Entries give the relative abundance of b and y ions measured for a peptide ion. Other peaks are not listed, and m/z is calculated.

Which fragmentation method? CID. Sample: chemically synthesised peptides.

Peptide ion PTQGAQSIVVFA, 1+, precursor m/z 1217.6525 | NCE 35
384.1878	2	b4
455.2249	7	b5
548.3442	2	y5
583.2834	35	b6
670.3155	5	b7
763.4349	2	y7
783.3995	22	b8
834.4720	2	y8
882.4680	47	b9
891.4935	1	y9
981.5364	78	b10
1019.5520	1	y10
1120.5997	1	y11
1128.6047	100	b11

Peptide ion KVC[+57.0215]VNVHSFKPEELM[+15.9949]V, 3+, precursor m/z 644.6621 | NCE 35
228.1707	2	b2
265.1216	11	y2
378.2057	5	y3
419.2236	25	b7^2
462.7396	16	b8^2
487.2697	5	b4
536.2739	7	b9^2
548.2732	5	y9^2
600.3214	77	b10^2
601.3126	39	b5
616.8026	9	y10^2
636.2909	16	y5
700.3810	23	b6
713.3690	18	b12^2
723.3583	2	y12^2
733.3437	11	y6
772.8925	7	y13^2
777.8903	18	b13^2
834.4323	100	b14^2
837.4399	7	b7
852.9078	36	y14^2
861.4387	9	y7
902.4420	55	y15^2
907.9500	32	b15^2
924.4720	2	b8
1008.5070	7	y8
1071.5404	5	b9
1095.5391	20	y9

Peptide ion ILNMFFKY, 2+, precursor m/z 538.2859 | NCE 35
182.0812	40	y1
227.1754	35	b2
302.6601	1	y4^2
310.1761	24	y2
341.2183	17	b3
368.1804	1	y5^2
425.2018	16	y6^2
447.7489	78	b7^2
457.2445	33	y3
472.2588	12	b4
481.7439	11	y7^2
604.3130	33	y4
619.3272	12	b5
735.3535	16	y5
766.3956	24	b6
849.3964	100	y6
894.4906	60	b7
962.4804	8	y7

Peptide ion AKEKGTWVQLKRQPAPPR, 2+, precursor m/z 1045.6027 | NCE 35
329.1819	2	b3
369.2245	9	y3
457.2769	3	b4
514.2984	2	b5
537.3143	14	y5
615.3461	2	b6
665.3729	14	y6
738.4333	6	y12^2
777.4492	2	b13^2
788.9572	5	y13^2
801.4254	5	b7
817.4679	9	y14^2
821.4741	5	y7
825.9756	1	b14^2
861.4941	14	b15^2
881.5154	100	y15^2
900.4938	9	b8
910.0205	7	b16^2
946.0367	10	y16^2
949.5690	6	y8
958.5469	9	b17^2
1010.0842	6	y17^2
1028.5524	37	b9
1062.6531	2	y9
1141.6365	7	b10
1190.7117	3	y10
1269.7313	7	b11
1289.7800	1	y11
1425.8325	11	b12
1475.8594	2	y12
1553.8911	9	b13
1721.9810	24	b15
1916.0864	3	b17